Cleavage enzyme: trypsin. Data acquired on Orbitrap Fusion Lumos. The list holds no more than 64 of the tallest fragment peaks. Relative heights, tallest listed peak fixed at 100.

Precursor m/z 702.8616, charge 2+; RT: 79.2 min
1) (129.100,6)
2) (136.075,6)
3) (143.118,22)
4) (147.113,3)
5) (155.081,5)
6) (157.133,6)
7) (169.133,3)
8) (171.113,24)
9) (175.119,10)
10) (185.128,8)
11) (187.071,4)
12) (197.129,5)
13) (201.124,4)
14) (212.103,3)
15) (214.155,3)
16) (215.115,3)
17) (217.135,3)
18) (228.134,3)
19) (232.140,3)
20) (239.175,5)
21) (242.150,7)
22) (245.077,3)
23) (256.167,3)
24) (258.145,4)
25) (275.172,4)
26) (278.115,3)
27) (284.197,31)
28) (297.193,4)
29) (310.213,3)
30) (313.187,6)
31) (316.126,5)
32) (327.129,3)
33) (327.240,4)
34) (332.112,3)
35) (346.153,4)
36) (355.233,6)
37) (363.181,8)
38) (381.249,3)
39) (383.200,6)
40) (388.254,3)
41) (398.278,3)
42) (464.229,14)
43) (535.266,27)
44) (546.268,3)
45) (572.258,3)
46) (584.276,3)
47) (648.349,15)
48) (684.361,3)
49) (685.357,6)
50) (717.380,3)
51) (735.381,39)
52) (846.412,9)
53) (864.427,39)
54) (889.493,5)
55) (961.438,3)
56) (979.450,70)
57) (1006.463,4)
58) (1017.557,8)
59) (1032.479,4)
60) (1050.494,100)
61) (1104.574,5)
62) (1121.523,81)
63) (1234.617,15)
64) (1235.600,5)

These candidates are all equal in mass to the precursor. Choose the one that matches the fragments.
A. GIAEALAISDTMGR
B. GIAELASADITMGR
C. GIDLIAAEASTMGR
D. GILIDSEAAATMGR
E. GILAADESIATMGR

Option: E; peptide: GILAADESIATMGR. Per candidate, the matched b and y ions number 7 for A, 7 for B, 6 for C, 9 for D and 15 for E.

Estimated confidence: 0.99
Peak assignments:
a2+	143.118
LA-CO internal	157.133
b2+	171.113
y1+	175.119
LA internal	185.128
AD internal	187.071
SI internal	201.124
y2-NH3+	215.115
y2+	232.140
DE internal	245.077
LAA internal	256.167
b3+	284.197
a4+	327.240
y3-NH3+	346.153
b4+	355.233
y3+	363.181
y4+	464.229
y5+	535.266
y6+	648.349
y7+	735.381
y8-H2O+	846.412
y8+	864.427
y9-H2O+	961.438
y9+	979.450
y10-H2O+	1032.479
y10+	1050.494
y11+	1121.523
y12+	1234.617